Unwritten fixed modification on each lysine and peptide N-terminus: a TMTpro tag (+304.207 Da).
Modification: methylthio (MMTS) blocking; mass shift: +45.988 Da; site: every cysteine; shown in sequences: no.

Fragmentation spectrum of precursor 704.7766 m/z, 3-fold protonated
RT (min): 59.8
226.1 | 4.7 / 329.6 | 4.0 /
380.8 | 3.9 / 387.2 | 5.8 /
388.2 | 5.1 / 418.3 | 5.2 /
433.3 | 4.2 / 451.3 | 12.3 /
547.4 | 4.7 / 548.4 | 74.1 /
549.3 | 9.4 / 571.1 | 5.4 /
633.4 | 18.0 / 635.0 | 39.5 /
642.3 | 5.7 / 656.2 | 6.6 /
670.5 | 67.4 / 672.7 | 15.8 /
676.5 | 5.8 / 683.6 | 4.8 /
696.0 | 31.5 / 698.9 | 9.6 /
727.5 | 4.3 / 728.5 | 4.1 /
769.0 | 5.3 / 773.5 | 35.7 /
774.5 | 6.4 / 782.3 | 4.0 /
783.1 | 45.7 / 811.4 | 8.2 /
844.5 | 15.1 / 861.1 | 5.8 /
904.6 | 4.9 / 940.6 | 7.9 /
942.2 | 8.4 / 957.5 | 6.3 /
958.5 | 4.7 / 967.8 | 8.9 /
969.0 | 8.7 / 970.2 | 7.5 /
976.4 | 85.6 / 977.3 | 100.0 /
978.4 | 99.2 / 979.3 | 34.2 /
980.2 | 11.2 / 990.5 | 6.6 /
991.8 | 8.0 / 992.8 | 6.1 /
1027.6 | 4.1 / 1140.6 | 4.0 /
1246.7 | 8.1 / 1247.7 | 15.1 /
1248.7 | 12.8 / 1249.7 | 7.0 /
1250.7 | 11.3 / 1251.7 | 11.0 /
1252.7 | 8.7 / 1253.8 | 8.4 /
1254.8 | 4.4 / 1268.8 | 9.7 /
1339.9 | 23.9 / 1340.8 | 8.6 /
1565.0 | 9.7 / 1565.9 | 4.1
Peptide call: SVLRPAVLQAPQPK (secure, 99%)
Matched intensity: 43% | Protein: Ran-binding protein 3 (RANBP3, Q9H6Z4) | Taxon: Homo sapiens | Residues the ladder does not order: L3-R4, P5-V7
What each peak is:
226.1 | 4.7 y1++ / 329.6 | 4.0 unassigned /
380.8 | 3.9 b4++ / 387.2 | 5.8 y4++ /
388.2 | 5.1 unassigned / 418.3 | 5.2 unassigned /
433.3 | 4.2 y1-H2O / 451.3 | 12.3 y1 /
547.4 | 4.7 unassigned / 548.4 | 74.1 y2 /
549.3 | 9.4 y2 iso1 / 571.1 | 5.4 b8++ /
633.4 | 18.0 unassigned / 635.0 | 39.5 b9++ /
642.3 | 5.7 unassigned / 656.2 | 6.6 unassigned /
670.5 | 67.4 b10++ / 672.7 | 15.8 unassigned /
676.5 | 5.8 y3 / 683.6 | 4.8 unassigned /
696.0 | 31.5 unassigned / 698.9 | 9.6 p-H2O+++ /
727.5 | 4.3 unassigned / 728.5 | 4.1 unassigned /
769.0 | 5.3 unassigned / 773.5 | 35.7 y4 /
774.5 | 6.4 y4 iso1 / 782.3 | 4.0 unassigned /
783.1 | 45.7 b12++ / 811.4 | 8.2 y12++ /
844.5 | 15.1 y5 / 861.1 | 5.8 y13++ /
904.6 | 4.9 unassigned / 940.6 | 7.9 unassigned /
942.2 | 8.4 unassigned / 957.5 | 6.3 unassigned /
958.5 | 4.7 unassigned / 967.8 | 8.9 unassigned /
969.0 | 8.7 unassigned / 970.2 | 7.5 unassigned /
976.4 | 85.6 unassigned / 977.3 | 100.0 unassigned /
978.4 | 99.2 unassigned / 979.3 | 34.2 unassigned /
980.2 | 11.2 unassigned / 990.5 | 6.6 unassigned /
991.8 | 8.0 unassigned / 992.8 | 6.1 unassigned /
1027.6 | 4.1 b7 / 1140.6 | 4.0 b8 /
1246.7 | 8.1 unassigned / 1247.7 | 15.1 unassigned /
1248.7 | 12.8 unassigned / 1249.7 | 7.0 unassigned /
1250.7 | 11.3 b9-H2O / 1251.7 | 11.0 b9-H2O iso1 /
1252.7 | 8.7 unassigned / 1253.8 | 8.4 unassigned /
1254.8 | 4.4 unassigned / 1268.8 | 9.7 b9 /
1339.9 | 23.9 b10 / 1340.8 | 8.6 b10 iso1 /
1565.0 | 9.7 b12 / 1565.9 | 4.1 b12 iso1

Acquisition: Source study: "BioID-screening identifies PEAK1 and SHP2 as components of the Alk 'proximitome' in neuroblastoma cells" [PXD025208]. The sample analysed here came from Homo sapiens. Conditions of this sample: strain: neuroblastoma cell line expressing inducible ALK-BirA*; material: cells; extract: streptavidin pull-down of biotinylated proteins. Digestion enzyme: trypsin. How were the spectra acquired? On Orbitrap Fusion Lumos, using CID. Fragment m/z values are accurate only to about 0.5.